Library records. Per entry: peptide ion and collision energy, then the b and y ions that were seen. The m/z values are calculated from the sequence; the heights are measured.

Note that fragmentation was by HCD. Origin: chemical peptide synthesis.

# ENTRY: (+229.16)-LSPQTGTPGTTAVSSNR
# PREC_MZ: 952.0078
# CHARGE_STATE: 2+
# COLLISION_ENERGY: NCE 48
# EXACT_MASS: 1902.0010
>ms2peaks
1) 175.119 39 y1
2) 289.162 9 y2
3) 343.254 100 b1
4) 376.194 8 y3
5) 430.286 68 b2
6) 463.226 15 y4
7) 562.294 7 y5
8) 633.331 10 y6
9) 655.398 18 b4
10) 734.379 6 y7
11) 756.445 6 b5
12) 813.467 10 b6
13) 835.427 2 y8
14) 892.448 4 y9
15) 914.514 9 b7
16) 989.501 18 y10
17) 1090.549 2 y11
18) 1147.570 4 y12
19) 1248.618 3 y13
20) 1473.729 3 y15
21) 1560.761 1 y16
END

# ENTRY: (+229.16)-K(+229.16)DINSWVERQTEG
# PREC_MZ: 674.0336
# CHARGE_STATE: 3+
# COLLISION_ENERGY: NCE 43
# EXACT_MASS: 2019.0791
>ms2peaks
1) 205.082 1 y2
2) 294.218 7 b1^2
3) 306.130 1 y3
4) 351.731 100 b2^2
5) 408.273 7 b3^2
6) 434.188 1 y4
7) 465.295 18 b4^2
8) 508.811 24 b5^2
9) 590.289 11 y5
10) 601.850 8 b6^2
11) 651.385 4 b7^2
12) 702.455 6 b2
13) 715.906 4 b8^2
14) 719.332 4 y6
15) 815.539 1 b3
16) 818.400 6 y7
17) 929.582 2 b4
18) 1004.480 3 y8
19) 1016.614 2 b5
20) 1091.512 3 y9
21) 1205.555 2 y10
22) 1318.639 3 y11
23) 1433.666 1 y12
END

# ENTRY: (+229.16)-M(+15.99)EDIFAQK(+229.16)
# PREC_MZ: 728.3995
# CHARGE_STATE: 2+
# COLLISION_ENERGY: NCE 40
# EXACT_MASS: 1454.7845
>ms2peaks
1) 376.276 100 y1
2) 377.206 11 b1
3) 504.334 67 y2
4) 506.248 3 b2
5) 575.371 81 y3
6) 621.275 29 b3
7) 722.440 72 y4
8) 734.359 8 b4
9) 835.524 59 y5
10) 881.428 6 b5
11) 950.551 20 y6
12) 952.465 3 b6
13) 1079.593 19 y7
14) 1080.523 4 b7
END

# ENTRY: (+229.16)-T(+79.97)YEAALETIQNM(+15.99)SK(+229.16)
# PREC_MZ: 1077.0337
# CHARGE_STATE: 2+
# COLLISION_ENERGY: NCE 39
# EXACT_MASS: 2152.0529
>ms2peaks
1) 376.276 100 y1
2) 411.184 47 b1
3) 463.308 76 y2
4) 574.248 8 b2
5) 610.343 9 y3
6) 703.290 29 b3
7) 724.386 12 y4
8) 774.327 22 b4
9) 845.364 25 b5
10) 852.445 12 y5
11) 958.448 11 b6
12) 1066.576 8 y7
13) 1087.491 8 b7
14) 1195.619 6 y8
END

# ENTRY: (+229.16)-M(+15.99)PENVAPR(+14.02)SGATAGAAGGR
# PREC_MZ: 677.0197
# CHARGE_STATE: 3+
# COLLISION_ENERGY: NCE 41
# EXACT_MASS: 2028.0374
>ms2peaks
1) 175.119 41 y1
2) 216.122 2 y5^2
3) 232.140 5 y2
4) 289.162 9 y3
5) 360.199 8 y4
6) 377.206 36 b1
7) 431.236 6 y5
8) 488.258 19 y6
9) 559.295 18 y7
10) 571.805 16 y13^2
11) 577.813 11 b8^2
12) 603.301 5 b3
13) 607.323 12 y14^2
14) 656.858 9 y15^2
15) 660.342 17 y8
16) 685.358 2 b11^2
17) 713.879 29 y16^2
18) 717.344 17 b4
19) 731.379 9 y9
20) 735.882 3 b12^2
21) 778.400 9 y17^2
22) 788.401 31 y10
23) 799.912 4 b14^2
24) 816.412 8 b5
25) 826.927 100 y18^2
26) 835.430 10 b15^2
27) 875.433 50 y11
28) 887.449 6 b6
END

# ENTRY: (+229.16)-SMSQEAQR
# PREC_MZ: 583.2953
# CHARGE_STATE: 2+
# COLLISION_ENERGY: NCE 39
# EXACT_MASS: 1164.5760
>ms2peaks
1) 175.119 98 y1
2) 317.202 36 b1
3) 374.215 65 y3
4) 448.243 36 b2
5) 535.275 37 b3
6) 663.333 53 b4
7) 718.348 31 y6
8) 792.376 100 b5
9) 849.388 30 y7
10) 863.413 57 b6
11) 991.472 31 b7
END

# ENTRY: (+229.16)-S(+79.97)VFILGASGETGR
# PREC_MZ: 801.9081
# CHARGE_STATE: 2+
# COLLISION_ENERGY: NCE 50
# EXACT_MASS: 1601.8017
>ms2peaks
1) 175.119 100 y1
2) 232.140 29 y2
3) 333.188 60 y3
4) 397.169 39 b1
5) 462.231 6 y4
6) 519.252 13 y5
7) 606.284 5 y6
8) 643.305 15 b3
9) 734.343 19 y8
10) 756.389 8 b4
11) 847.427 9 y9
12) 960.511 6 y10
13) 1107.579 7 y11
END

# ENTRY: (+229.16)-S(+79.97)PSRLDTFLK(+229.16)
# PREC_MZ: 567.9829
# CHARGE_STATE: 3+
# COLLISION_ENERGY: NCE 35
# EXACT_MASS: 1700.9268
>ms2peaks
1) 318.718 2 y3^2
2) 369.181 19 b4^2
3) 376.276 45 y1
4) 397.169 46 b1
5) 425.723 6 b5^2
6) 483.236 59 b6^2
7) 489.360 35 y2
8) 604.864 2 y8^2
9) 607.294 6 b8^2
10) 636.428 16 y3
11) 653.390 100 y9^2
12) 663.836 4 b9^2
13) 737.476 43 y4
14) 852.503 7 y5
15) 965.587 8 y6
END

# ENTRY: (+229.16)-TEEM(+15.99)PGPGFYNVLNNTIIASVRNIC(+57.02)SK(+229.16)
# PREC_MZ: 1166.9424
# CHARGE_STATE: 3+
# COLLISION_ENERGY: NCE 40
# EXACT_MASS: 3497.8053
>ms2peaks
1) 331.218 19 b1
2) 376.276 26 y1
3) 460.260 39 b2
4) 463.308 10 y2
5) 553.321 5 y7^2
6) 589.303 100 b3
7) 623.338 20 y3
8) 632.356 6 y9^2
9) 736.339 28 b4
10) 745.440 7 y11^2
11) 795.964 5 y12^2
12) 850.465 14 y5
13) 852.985 8 y13^2
14) 890.413 16 b6
15) 910.007 10 y14^2
16) 966.549 17 y15^2
17) 1006.567 7 y6
18) 1016.083 7 y16^2
19) 1073.104 6 y17^2
20) 1105.635 6 y7
21) 1154.636 9 y18^2
22) 1192.667 11 y8
23) 1228.170 7 y19^2
24) 1263.704 19 y9
25) 1305.207 10 y21^2
26) 1333.718 7 y22^2
27) 1376.788 18 y10
28) 1382.244 10 y23^2
29) 1590.920 6 y12
30) 1819.006 5 y14
31) 1932.090 6 y15
END

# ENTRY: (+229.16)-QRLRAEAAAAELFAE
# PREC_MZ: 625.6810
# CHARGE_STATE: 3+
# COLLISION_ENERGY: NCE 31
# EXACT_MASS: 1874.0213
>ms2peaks
1) 120.081 51 imm F
2) 148.060 28 y1
3) 219.098 34 y2
4) 366.166 5 y3
5) 492.301 2 b6^2
6) 598.857 3 b9^2
7) 634.375 8 b10^2
8) 698.897 98 b11^2
9) 755.439 100 b12^2
10) 828.973 42 b13^2
11) 864.491 10 b14^2
END

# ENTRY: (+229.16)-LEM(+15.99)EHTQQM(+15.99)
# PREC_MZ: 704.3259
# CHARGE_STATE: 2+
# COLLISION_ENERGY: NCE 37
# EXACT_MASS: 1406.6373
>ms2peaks
1) 166.053 69 y1
2) 294.112 48 y2
3) 343.254 35 b1
4) 443.221 96 b5^2
5) 472.297 77 b2
6) 493.744 100 b6^2
7) 557.774 71 b7^2
8) 619.332 21 b3
9) 621.803 33 b8^2
10) 748.375 96 b4
11) 885.434 60 b5
12) 986.481 21 b6
13) 1114.540 10 b7
END

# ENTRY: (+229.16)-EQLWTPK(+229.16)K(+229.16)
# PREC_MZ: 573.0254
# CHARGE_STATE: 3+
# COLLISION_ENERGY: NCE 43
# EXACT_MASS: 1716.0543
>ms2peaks
1) 359.213 70 b1
2) 376.276 62 y1
3) 415.797 58 y3^2
4) 466.321 19 y4^2
5) 487.271 100 b2
6) 559.360 20 y5^2
7) 600.355 72 b3
8) 615.902 10 y6^2
9) 671.400 11 b7^2
10) 679.932 11 y7^2
11) 733.534 8 y2
12) 786.435 35 b4
13) 830.586 43 y3
14) 887.482 29 b5
15) 931.634 13 y4
16) 1117.713 6 y5
END